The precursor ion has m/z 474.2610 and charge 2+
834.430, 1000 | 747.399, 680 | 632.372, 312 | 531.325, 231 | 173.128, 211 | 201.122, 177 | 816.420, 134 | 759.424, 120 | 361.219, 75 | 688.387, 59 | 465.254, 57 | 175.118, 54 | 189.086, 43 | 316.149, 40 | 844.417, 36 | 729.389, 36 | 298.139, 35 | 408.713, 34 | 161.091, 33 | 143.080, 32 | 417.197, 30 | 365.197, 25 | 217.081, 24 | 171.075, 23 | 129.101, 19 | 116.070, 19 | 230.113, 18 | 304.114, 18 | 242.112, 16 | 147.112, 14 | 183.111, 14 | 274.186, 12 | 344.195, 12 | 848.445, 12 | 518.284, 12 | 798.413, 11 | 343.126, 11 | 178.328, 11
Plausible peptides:
- ISDTGLSVR, 0.99
Modified residues: none | Molecular formula: C39H70N12O15 | Precursor error: -1.0 ppm | Matched intensity: 88% | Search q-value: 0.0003 | Neutral mass: 946.507 Da | Order taken from the database: G5-L6
Ions assigned: a2 at 173.128, y1 at 175.118, b2-H2O at 183.111, int. DT-CO at 189.086, b2 at 201.122, int. DT at 217.081, y2 at 274.186, b3-H2O at 298.139, int. SDT at 304.114, b3 at 316.149, y3-NH3 at 344.195, y3 at 361.219, y7-H2O++ at 365.197, y8-H2O++ at 408.713, b4 at 417.197, prec-H2O++ at 465.254, y5 at 531.325, y6 at 632.372, y7-H2O at 729.389, y7 at 747.399, y8-H2O at 816.420, y8 at 834.430

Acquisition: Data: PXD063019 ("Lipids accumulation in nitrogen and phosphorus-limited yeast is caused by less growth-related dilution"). Organisms in this study: Yarrowia lipolytica and Rhodotorula toruloides. Sample details: strain: IFO0880; material: cells; method: label-free data-dependent acquisition, Orbitrap Fusion Lumos. Protein digestion was performed with trypsin. Frag. method: HCD.